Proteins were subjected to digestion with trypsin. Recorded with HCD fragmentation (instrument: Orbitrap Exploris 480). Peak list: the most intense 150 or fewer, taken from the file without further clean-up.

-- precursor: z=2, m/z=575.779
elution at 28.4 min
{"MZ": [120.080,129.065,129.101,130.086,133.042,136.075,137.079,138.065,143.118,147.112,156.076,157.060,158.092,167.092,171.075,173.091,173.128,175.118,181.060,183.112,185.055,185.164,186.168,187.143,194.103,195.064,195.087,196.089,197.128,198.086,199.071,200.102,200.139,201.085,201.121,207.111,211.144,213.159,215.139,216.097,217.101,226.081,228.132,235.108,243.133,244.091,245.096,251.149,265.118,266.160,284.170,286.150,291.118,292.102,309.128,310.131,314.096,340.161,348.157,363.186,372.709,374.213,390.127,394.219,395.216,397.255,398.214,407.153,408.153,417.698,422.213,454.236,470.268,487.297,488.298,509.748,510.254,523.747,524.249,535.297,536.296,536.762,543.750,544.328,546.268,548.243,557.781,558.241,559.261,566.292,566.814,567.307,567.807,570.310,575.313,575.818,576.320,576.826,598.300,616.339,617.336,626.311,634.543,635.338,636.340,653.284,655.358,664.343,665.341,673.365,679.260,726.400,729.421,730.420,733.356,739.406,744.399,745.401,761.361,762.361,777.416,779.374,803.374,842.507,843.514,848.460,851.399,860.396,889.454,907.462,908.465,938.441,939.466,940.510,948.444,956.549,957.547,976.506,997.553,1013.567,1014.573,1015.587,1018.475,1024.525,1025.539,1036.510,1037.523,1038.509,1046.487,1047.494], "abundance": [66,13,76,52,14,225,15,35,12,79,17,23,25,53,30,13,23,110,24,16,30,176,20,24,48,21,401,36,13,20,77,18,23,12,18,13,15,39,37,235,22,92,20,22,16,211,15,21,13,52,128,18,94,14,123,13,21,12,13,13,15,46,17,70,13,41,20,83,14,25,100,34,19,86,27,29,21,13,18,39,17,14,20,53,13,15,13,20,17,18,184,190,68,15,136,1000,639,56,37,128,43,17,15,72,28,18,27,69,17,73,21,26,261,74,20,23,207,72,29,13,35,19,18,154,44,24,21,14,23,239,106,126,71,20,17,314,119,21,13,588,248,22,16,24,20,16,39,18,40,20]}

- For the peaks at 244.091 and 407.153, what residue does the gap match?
  gap=163.062; residue=tyrosine (Y); residue mass=163.063

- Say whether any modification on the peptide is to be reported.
  None.

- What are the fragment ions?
  147.112 is y1 +K; 284.170 is y2 +H; 397.255 is y3 +L; 544.328 is y4 +F; 673.365 is y5 +E; 744.399 is y6 +A; 372.709 is y6^2; 907.462 is y7 +Y; 454.236 is y7^2; 1036.510 is y8 +E; 244.091 is b2 +NE; 407.153 is b3 +Y; 129.101 is y1-18; 130.086 is y1-17; 266.160 is y2-18; 655.358 is y5-18; 726.400 is y6-18; 889.454 is y7-18; 509.748 is y8-18^2; 226.081 is b2-18; 390.127 is b3-17; 216.097 is a2; 398.214 is int(FLH); 120.080 is Imm-F; 136.075 is Imm-Y; 137.079 is Imm-Y isotope; 217.101 is a2 isotope; 245.096 is b2 isotope; 408.153 is b3 isotope; 510.254 is y8-18^2 isotope; 745.401 is y6 isotope; 908.465 is y7 isotope

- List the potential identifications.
  NEYAEFLHK 99%